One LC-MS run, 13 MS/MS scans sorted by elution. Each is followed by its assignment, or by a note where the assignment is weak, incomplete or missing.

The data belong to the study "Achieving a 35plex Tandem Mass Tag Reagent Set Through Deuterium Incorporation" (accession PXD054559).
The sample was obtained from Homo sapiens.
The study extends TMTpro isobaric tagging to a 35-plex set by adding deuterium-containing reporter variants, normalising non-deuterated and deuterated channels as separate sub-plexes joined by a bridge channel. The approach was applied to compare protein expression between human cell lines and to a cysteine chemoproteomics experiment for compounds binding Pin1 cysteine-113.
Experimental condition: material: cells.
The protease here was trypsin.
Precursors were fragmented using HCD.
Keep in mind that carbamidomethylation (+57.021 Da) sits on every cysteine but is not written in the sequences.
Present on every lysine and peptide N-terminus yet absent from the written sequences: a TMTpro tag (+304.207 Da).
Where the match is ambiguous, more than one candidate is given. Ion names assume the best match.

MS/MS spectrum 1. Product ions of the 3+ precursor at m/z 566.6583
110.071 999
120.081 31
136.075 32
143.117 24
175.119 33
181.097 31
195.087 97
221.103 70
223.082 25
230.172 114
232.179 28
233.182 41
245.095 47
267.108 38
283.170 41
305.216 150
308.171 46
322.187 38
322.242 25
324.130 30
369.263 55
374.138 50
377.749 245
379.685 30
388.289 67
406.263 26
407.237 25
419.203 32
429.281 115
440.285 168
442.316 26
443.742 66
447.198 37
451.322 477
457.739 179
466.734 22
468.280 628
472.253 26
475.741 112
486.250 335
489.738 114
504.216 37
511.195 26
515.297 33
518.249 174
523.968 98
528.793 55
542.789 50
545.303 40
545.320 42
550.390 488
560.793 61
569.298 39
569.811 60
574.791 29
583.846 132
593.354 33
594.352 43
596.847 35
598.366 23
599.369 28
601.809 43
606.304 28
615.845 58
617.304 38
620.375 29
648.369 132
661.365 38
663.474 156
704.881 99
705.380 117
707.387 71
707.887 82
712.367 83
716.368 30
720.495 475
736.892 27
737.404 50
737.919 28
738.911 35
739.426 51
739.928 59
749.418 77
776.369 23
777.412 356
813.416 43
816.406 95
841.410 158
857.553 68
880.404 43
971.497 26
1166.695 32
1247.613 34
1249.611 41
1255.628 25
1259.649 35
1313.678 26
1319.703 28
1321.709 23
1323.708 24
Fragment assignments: y1 451.322 | y2 550.390 | y3 663.474 | y4 720.495 | y5 857.553 | y5^2 429.281 | y8^2 615.845 | b1 468.280 | b3 712.367 | b4 841.410 | b5^2 489.738 | b6^2 518.249 | b7^2 574.791 | y8-CH4SO 1166.695 | y8-CH4SO^2 583.846 | b3-CH4SO 648.369 | b4-CH4SO 777.412 | b6-CH4SO 971.497 | a1 440.285 | a4 813.416 | int. HG 195.087 | int. PM[Oxidation] 245.095 | int. EH 267.108 | int. HGI 308.171 | int. EHG 324.130 | int. PM[Oxidation]E 374.138 | int. PM[Oxidation]EH 511.195 | H immonium 110.071 | Y immonium 136.075 | cleaved tag 305.216
Candidate: YPM[Oxidation]EHGIVK
Posterior probability: 0.99

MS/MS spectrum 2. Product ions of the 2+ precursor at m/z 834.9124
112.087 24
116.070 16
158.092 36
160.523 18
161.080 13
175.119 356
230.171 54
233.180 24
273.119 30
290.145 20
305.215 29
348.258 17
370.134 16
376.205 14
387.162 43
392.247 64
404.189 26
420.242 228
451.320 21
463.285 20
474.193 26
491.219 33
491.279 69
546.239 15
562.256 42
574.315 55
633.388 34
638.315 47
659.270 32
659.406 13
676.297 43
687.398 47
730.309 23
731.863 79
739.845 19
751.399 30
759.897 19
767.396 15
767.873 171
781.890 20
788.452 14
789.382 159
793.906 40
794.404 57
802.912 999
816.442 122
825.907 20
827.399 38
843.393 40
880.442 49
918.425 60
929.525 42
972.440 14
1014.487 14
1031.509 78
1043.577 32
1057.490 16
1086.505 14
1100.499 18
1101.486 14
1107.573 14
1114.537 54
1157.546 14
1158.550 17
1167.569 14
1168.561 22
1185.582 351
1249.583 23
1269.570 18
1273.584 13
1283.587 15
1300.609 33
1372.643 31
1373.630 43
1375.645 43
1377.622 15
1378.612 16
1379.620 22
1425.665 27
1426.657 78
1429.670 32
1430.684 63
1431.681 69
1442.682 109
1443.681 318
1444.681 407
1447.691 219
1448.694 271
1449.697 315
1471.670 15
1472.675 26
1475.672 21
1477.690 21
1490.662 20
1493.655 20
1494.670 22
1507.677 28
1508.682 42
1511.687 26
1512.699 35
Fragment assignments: y1 175.119 | y2 290.145 | y3 404.189 | y4 491.219 | y5 562.256 | y6 676.297 | y7 789.382 | y8 918.425 | y9 1031.509 | y11 1249.583 | b1 420.242 | b2 491.279 | b3 638.315 | b4 751.399 | b5 880.442 | b7 1107.573 | y1-NH3 158.092 | y2-NH3 273.119 | y3-NH3 387.162 | y4-NH3 474.193 | y6-NH3 659.270 | y9-NH3 1014.487 | y11-CH4SO 1185.582 | b3-CH4SO 574.315 | b4-CH4SO 687.398 | b5-CH4SO 816.442 | b6-CH4SO 929.525 | b11-NH3 1477.690 | a1 392.247 | a2 463.285 | prec-CH4SO^2 802.912 | prec-H2O^2 825.907 | R-NH3 immonium 112.087 | cleaved tag 305.215
Candidate: DAM[Oxidation]LELNASNDR
Posterior probability: 0.99

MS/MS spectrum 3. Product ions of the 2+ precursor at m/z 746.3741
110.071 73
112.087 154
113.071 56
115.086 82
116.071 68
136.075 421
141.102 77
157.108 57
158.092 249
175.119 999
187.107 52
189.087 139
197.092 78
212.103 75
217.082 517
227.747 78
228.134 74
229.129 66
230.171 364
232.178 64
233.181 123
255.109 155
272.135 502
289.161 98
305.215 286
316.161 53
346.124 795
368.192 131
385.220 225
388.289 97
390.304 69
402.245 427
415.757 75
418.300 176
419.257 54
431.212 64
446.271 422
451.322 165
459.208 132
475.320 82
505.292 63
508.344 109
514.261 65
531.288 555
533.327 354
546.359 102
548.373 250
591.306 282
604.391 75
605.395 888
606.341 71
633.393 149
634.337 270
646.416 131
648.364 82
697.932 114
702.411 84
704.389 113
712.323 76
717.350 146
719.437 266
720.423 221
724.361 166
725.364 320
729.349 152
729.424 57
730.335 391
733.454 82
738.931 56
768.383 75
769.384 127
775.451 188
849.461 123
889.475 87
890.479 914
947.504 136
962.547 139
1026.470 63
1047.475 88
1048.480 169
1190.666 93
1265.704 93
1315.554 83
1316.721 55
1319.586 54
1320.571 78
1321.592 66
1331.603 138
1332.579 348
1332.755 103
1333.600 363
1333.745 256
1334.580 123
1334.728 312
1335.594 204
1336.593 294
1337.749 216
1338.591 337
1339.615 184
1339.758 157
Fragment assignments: y1 175.119 | y4 446.271 | y6 724.361 | b4 768.383 | y1-H2O 157.108 | y1-NH3 158.092 | y2-NH3 229.129 | y3-NH3 316.161 | R-NH3 immonium 112.087 | Y immonium 136.075 | cleaved tag 305.215
Candidate: YNADYDLSAR
Posterior probability: 0.45

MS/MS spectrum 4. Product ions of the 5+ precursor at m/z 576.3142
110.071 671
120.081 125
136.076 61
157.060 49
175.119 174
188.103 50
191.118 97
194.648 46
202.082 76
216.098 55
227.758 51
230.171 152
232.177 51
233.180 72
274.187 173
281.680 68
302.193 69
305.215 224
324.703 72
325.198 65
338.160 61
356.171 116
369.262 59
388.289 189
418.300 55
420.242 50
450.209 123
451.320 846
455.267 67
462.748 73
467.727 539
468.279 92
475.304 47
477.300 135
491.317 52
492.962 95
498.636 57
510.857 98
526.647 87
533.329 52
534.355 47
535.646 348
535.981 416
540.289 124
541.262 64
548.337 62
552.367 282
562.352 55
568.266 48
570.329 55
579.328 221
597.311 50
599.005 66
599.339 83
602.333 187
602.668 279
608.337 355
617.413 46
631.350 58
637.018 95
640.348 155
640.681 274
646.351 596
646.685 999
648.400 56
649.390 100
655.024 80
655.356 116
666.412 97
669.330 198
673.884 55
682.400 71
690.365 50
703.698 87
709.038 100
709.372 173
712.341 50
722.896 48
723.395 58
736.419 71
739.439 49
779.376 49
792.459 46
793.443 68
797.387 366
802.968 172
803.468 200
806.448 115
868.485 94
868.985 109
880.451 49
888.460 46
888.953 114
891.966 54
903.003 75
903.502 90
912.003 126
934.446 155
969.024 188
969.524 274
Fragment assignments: y1 451.320 | y2 552.367 | y3 666.412 | b1^2 369.262 | b3^2 475.304 | b6^2 682.400 | b6^3 455.267 | b7^3 492.962 | b8^2 802.968 | b8^3 535.646 | b9^2 868.485 | b9^3 579.328 | b10^2 912.003 | b10^3 608.337 | b11^2 969.024 | b11^3 646.351 | b13^3 709.038 | y2-H2O 534.355 | y3-H2O 648.400 | y3-NH3 649.390 | y3-H2O^2 324.703 | y3-NH3^2 325.198 | y4-NH3 736.419 | y5-H2O 792.459 | y5-NH3 793.443 | b6-NH3^2 673.884 | b10-H2O^2 903.003 | cleaved tag 305.215 | b8^3 iso1 535.981 | b11^3 iso1 646.685 | b13^3 iso1 709.372 | b8^2 iso1 803.468 | b9^2 iso1 868.985 | b10-H2O^2 iso1 903.502 | b11^2 iso1 969.524
Candidate: KPDREEIQMSNMGSNTK
Posterior probability: 0.95

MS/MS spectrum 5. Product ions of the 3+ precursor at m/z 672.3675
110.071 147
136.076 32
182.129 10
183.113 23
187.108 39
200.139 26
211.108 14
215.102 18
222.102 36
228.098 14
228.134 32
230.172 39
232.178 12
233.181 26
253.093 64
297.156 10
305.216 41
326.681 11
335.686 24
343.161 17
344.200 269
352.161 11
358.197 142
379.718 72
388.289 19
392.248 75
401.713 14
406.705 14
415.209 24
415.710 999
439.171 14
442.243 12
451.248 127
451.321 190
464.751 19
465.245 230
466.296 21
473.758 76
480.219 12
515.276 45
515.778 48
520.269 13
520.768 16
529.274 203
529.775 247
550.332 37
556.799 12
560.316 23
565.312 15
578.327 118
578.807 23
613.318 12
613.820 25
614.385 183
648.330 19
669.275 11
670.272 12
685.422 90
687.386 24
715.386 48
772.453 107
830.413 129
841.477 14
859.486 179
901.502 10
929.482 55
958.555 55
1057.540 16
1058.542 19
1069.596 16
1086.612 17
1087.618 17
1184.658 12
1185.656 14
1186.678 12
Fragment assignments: y1 451.321 | y2 614.385 | y3 685.422 | y4 772.453 | y5 859.486 | y6 958.555 | y7 1086.612 | b1 392.248 | b2 578.327 | b3 715.386 | b3^2 358.197 | b4 830.413 | b4^2 415.710 | b5 929.482 | b5^2 465.245 | b6 1057.540 | b6^2 529.274 | b7^2 578.807 | y5-H2O 841.477 | y7-NH3 1069.596 | b2-H2O 560.316 | b4-H2O^2 406.705 | b6-H2O^2 520.269 | b8-H2O^2 613.318 | a2 550.332 | a3 687.386 | int. VS 187.108 | int. VQ-CO 200.139 | int. DV 215.102 | int. VQ 228.134 | int. HD 253.093 | int. DVQ 343.161 | int. HDV 352.161 | int. WHD 439.171 | int. HDVQ 480.219 | H immonium 110.071 | Y immonium 136.076 | cleaved tag 305.216 | b6-H2O^2 iso1 520.768 | b6^2 iso1 529.775 | b6 iso1 1058.542 | y7 iso1 1087.618
Candidate: SWHDVQVSSAYK
Posterior probability: 0.99

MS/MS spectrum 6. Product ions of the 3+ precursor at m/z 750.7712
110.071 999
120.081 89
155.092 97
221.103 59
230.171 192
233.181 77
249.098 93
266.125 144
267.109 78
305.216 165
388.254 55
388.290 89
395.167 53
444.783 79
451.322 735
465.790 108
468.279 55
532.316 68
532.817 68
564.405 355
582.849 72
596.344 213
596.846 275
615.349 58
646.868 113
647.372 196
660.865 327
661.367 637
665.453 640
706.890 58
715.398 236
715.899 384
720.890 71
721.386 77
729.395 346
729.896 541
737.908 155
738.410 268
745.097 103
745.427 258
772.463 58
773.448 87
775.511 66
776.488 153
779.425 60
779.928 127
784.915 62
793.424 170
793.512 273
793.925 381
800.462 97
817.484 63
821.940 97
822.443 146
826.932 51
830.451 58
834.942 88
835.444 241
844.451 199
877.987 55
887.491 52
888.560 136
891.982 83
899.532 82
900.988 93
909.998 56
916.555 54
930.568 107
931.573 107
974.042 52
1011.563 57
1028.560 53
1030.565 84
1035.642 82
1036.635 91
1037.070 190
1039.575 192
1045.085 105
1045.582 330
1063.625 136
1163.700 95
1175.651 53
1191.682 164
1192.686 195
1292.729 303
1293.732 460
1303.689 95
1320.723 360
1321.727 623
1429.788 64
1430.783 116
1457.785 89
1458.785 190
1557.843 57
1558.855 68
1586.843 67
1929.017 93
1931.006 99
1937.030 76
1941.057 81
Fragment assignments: y1 451.322 | y2 564.405 | y3 665.453 | y4 793.512 | y5 930.568 | y5^2 465.790 | b4 817.484 | b5 916.555 | b6 1063.625 | b6^2 532.316 | b7 1191.682 | b7^2 596.344 | b8 1320.723 | b8^2 660.865 | b9 1457.785 | b9^2 729.395 | b10^2 793.424 | y4-NH3 776.488 | y4-H2O^2 388.254 | b4-NH3 800.462 | b5-NH3 899.532 | b8-NH3 1303.689 | b10-NH3^2 784.915 | b11-H2O^2 834.942 | b11-NH3^2 835.444 | b12-NH3^2 891.982 | a5 888.560 | a8 1292.729 | a9 1429.788 | prec-NH3^3 745.097 | int. QEH 395.167 | H immonium 110.071 | F immonium 120.081 | cleaved tag 305.216 | b6^2 iso1 532.817 | b7^2 iso1 596.846 | b9^2 iso1 729.896 | prec-NH3^3 iso1 745.427 | y5 iso1 931.573 | b7 iso1 1192.686 | a8 iso1 1293.732
Candidate: LRENVFQEHQTLK
Posterior probability: 0.90

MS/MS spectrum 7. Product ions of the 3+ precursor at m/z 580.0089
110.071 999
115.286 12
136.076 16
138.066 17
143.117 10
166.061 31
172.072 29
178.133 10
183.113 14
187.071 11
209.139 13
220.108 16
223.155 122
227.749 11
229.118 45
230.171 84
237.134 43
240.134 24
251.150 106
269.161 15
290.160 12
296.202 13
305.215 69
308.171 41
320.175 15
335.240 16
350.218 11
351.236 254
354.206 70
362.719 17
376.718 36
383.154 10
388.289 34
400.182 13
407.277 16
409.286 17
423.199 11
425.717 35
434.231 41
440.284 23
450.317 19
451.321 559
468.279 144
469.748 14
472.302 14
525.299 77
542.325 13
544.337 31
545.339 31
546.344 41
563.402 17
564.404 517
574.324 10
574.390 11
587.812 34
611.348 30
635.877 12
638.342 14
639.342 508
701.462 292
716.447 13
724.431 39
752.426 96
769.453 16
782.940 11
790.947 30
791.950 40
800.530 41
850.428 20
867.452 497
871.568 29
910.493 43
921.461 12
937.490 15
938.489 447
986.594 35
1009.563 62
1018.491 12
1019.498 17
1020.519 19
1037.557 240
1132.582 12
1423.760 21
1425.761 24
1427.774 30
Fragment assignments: y1 451.321 | y2 564.404 | y3 701.462 | y3^2 351.236 | y4 800.530 | y5 871.568 | y6 986.594 | y9^2 635.877 | b1 468.279 | b2 525.299 | b3 639.342 | b4 752.426 | b5 867.452 | b6 938.489 | b7 1037.557 | b8^2 587.812 | b5-NH3 850.428 | b6-NH3 921.461 | a1 440.284 | a3 611.348 | a4 724.431 | a6 910.493 | a7 1009.563 | int. GN 172.072 | int. DA 187.071 | int. VH-CO 209.139 | int. HL-CO 223.155 | int. ID 229.118 | int. VH 237.134 | int. HL 251.150 | int. AVH 308.171 | int. VHL 350.218 | int. GNID 400.182 | int. DAVH 423.199 | H immonium 110.071 | Y immonium 136.076 | cleaved tag 305.215
Candidate: YGNIDAVHLK
Posterior probability: 0.99

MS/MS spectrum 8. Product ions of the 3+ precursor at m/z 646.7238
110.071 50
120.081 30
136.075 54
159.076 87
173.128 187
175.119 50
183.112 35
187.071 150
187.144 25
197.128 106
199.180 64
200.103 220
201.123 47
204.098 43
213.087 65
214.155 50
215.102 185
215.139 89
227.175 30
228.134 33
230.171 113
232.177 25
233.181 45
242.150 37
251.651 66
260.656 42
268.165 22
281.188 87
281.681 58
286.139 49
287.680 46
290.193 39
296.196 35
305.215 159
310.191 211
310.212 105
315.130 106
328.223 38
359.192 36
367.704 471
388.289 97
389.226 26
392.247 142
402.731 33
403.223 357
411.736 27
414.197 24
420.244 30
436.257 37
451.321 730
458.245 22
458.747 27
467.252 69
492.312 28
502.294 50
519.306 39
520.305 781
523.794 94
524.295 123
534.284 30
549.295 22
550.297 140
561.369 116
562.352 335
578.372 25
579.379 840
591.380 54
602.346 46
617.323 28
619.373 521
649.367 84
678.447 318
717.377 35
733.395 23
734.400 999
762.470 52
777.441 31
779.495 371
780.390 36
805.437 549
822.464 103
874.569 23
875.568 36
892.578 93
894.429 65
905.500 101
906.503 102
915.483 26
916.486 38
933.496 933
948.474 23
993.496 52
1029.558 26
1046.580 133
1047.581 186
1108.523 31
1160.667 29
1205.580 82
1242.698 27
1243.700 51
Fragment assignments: y1 451.321 | y2 579.379 | y2^2 290.193 | y3 678.447 | y4 779.495 | y5 892.578 | b1 392.247 | b2 520.305 | b3 619.373 | b4 734.400 | b5 805.437 | b6 933.496 | b7 1046.580 | y2-H2O 561.369 | y2-NH3 562.352 | y2-NH3^2 281.681 | y4-NH3 762.470 | y5-H2O 874.569 | b2-H2O 502.294 | b3-NH3 602.346 | b4-NH3 717.377 | b6-H2O 915.483 | b7-NH3 1029.558 | b9-H2O 1242.698 | a2 492.312 | a3 591.380 | a5 777.441 | a6 905.500 | int. DA-CO 159.076 | int. TV-CO 173.128 | int. TV-H2O 183.112 | int. DA 187.071 | int. LT-CO 187.144 | int. LT-H2O 197.128 | int. LL-CO 199.180 | int. AQ 200.103 | int. TV 201.123 | int. QL-CO 214.155 | int. VD 215.102 | int. LT 215.139 | int. LL 227.175 | int. QV 228.134 | int. QL 242.150 | int. VDA 286.139 | int. LLT-H2O 310.212 | int. DAQ 315.130 | int. LLT 328.223 | int. QVDA 414.197 | cleaved tag 305.215 | a6 iso1 906.503
Candidate: SQVDAQLLTVQK
Posterior probability: 0.99

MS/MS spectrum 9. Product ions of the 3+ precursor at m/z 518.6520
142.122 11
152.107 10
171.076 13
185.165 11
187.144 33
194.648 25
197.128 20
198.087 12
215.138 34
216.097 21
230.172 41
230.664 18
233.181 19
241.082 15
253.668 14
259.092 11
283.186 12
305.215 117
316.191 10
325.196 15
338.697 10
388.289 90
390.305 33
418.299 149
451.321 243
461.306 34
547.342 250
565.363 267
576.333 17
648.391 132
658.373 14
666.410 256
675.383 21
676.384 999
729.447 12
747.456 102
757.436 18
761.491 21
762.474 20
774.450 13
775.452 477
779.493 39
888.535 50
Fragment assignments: y1 451.321 | y2 565.363 | y2^2 283.186 | y3 666.410 | y4 779.493 | b1 418.299 | b2 547.342 | b3 676.384 | b4 775.452 | b5 888.535 | y3-NH3^2 325.196 | y4-H2O 761.491 | y4-NH3 762.474 | b3-H2O 658.373 | b4-H2O 757.436 | a1 390.305 | a3 648.391 | a4 747.456 | int. LT-CO 187.144 | int. LT-H2O 197.128 | int. TN-H2O 198.087 | int. LT 215.138 | int. TN 216.097 | int. EE-H2O 241.082 | int. EE 259.092 | cleaved tag 305.215
Candidate: LEEVLTNK
Posterior probability: 0.99

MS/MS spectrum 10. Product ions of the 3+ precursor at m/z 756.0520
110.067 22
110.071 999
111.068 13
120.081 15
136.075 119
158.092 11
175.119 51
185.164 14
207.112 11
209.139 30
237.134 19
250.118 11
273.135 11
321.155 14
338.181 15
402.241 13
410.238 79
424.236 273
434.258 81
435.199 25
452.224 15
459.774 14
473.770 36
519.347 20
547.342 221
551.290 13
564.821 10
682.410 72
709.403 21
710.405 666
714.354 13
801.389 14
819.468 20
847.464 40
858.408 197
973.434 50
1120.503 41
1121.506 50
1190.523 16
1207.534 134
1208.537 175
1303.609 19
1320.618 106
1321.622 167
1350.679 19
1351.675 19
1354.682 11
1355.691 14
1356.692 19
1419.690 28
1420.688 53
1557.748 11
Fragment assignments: y1 175.119 | y2 338.181 | y3 452.224 | y4 551.290 | y5 714.354 | y6 801.389 | y7 858.408 | y8 973.434 | y9 1120.503 | y10 1207.534 | y11 1320.618 | y12 1419.690 | b1 434.258 | b2 547.342 | b3 710.405 | b4 847.464 | b4^2 424.236 | b5^2 473.770 | y1-NH3 158.092 | y2-NH3 321.155 | y3-NH3 435.199 | b7-H2O^2 564.821 | a2 519.347 | a3 682.410 | a4 819.468 | int. HV-CO 209.139 | int. HV 237.134 | H immonium 110.071 | F immonium 120.081 | Y immonium 136.075 | y9 iso1 1121.506 | y10 iso1 1208.537 | y11 iso1 1321.622
Candidate: ELYHVISFDGSYVNYR
Posterior probability: 0.99

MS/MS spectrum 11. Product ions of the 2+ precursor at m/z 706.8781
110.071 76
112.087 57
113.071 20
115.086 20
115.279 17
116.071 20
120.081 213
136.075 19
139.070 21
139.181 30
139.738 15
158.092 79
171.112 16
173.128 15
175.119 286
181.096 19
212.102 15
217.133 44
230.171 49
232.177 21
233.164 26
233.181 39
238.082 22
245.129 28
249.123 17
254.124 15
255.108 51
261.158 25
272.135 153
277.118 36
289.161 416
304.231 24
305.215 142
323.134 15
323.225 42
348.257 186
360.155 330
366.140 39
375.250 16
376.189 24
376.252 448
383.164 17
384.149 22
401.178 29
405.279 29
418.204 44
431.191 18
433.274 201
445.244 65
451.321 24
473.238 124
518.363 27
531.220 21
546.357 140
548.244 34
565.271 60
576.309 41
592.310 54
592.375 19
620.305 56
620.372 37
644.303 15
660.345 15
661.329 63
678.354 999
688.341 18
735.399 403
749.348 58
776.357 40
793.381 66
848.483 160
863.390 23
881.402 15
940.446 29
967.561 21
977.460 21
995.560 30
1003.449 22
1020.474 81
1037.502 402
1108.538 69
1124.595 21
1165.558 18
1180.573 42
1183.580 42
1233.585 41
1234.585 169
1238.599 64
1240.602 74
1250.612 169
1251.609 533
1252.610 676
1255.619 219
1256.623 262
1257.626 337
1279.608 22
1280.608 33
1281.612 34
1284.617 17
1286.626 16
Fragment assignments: y1 175.119 | y2 289.161 | y3 418.204 | y4 565.271 | y5 678.354 | y6 793.381 | y7 940.446 | y8 1037.502 | b1 376.252 | b3 620.372 | b4 735.399 | b5 848.483 | b6 995.560 | b7 1124.595 | y1-NH3 158.092 | y2-NH3 272.135 | y3-NH3 401.178 | y4-NH3 548.244 | y5-H2O 660.345 | y5-NH3 661.329 | y6-NH3 776.357 | y8-NH3 1020.474 | a1 348.257 | a3 592.375 | a6 967.561 | int. PF-CO 217.133 | int. LF-CO 233.164 | int. PF 245.129 | int. FE-CO 249.123 | int. LF 261.158 | int. FE 277.118 | int. PFD 360.155 | int. FDL 376.189 | int. PFDL 473.238 | int. PFDLF 620.305 | int. PFDLFE 749.348 | R-NH3 immonium 112.087 | F immonium 120.081 | cleaved tag 305.215
Candidate: APFDLFENR
Posterior probability: 0.99

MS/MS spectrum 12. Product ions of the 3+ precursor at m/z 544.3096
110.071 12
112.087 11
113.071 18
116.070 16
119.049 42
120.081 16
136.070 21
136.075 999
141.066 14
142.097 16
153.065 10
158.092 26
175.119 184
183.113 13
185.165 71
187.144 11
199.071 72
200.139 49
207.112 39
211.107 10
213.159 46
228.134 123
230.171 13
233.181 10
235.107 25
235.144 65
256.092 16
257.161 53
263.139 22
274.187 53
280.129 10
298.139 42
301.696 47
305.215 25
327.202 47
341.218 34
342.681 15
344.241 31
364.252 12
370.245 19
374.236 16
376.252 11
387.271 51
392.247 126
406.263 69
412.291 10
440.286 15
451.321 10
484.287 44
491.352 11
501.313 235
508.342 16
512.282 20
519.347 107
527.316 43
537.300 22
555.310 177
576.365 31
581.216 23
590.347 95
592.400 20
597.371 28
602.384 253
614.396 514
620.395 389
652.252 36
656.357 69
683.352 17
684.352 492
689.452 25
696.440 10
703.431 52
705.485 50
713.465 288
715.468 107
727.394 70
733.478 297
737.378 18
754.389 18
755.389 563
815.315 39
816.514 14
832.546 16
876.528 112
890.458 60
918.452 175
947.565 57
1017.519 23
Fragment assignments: y1 175.119 | y2 274.187 | y3 387.271 | y4 501.313 | y5 614.396 | y6 713.465 | y7 876.528 | y8 947.565 | b1 392.247 | b2 555.310 | b3 684.352 | b4 755.389 | b5 918.452 | b6 1017.519 | y1-NH3 158.092 | y2-NH3 257.161 | y3-NH3 370.245 | y4-NH3 484.287 | y5-NH3 597.371 | y6-NH3 696.440 | b2-H2O 537.300 | b4-H2O 737.378 | a1 364.252 | a2 527.316 | a3 656.357 | a4 727.394 | a5 890.458 | int. VL-CO 185.165 | int. LN-CO 200.139 | int. AY-CO 207.112 | int. VL 213.159 | int. LN 228.134 | int. AY 235.107 | int. YV-CO 235.144 | int. YV 263.139 | int. VLN 327.202 | int. LNI 341.218 | int. VLNI 440.286 | R-NH3 immonium 112.087 | Y immonium 136.075 | cleaved tag 305.215
Candidate: SYEAYVLNIVR
Posterior probability: 0.99

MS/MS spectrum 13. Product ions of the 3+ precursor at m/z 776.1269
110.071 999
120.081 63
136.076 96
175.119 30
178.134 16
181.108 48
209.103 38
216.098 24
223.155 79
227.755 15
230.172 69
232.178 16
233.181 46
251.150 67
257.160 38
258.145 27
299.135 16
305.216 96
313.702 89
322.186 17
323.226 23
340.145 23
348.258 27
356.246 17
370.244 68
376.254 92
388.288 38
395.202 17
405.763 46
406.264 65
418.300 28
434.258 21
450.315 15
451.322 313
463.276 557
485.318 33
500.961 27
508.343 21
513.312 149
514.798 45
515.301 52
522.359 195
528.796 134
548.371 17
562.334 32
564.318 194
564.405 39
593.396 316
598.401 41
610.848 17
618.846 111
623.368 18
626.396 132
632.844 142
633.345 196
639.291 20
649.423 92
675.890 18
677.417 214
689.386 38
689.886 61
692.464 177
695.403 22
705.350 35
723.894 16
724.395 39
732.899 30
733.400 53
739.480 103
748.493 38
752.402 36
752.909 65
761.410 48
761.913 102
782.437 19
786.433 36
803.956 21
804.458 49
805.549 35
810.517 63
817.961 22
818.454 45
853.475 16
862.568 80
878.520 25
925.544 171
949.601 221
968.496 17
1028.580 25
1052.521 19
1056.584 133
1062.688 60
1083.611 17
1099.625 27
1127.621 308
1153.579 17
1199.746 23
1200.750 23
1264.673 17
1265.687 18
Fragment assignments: y1 451.322 | y2 522.359 | y3 593.396 | y4 692.464 | y5 805.549 | y6 862.568 | y7 949.601 | y8 1062.688 | y9 1199.746 | b1 376.254 | b2 513.312 | b2^2 257.160 | b3 626.396 | b3^2 313.702 | b4 739.480 | b4^2 370.244 | b5 810.517 | b5^2 405.763 | b6 925.544 | b6^2 463.276 | b7 1056.584 | b7^2 528.796 | b8 1127.621 | b8^2 564.318 | b9 1264.673 | b9^2 632.844 | b10^2 689.386 | b11^2 732.899 | b12^2 761.410 | b13^2 817.961 | b11-H2O^2 723.894 | b12-H2O^2 752.402 | a1 348.258 | a2 485.318 | a3 598.401 | a8 1099.625 | int. AH-CO 181.108 | int. AH 209.103 | int. HL-CO 223.155 | int. HL 251.150 | int. ISG 258.145 | int. AHI 322.186 | int. MAH 340.145 | int. HISG 395.202 | H immonium 110.071 | cleaved tag 305.216 | b9^2 iso1 633.345 | b10^2 iso1 689.886 | b11^2 iso1 733.400 | b12-H2O^2 iso1 752.909 | y9 iso1 1200.750 | b9 iso1 1265.687
Candidate: AHLLADMAHISGLVAAK
Posterior probability: 0.99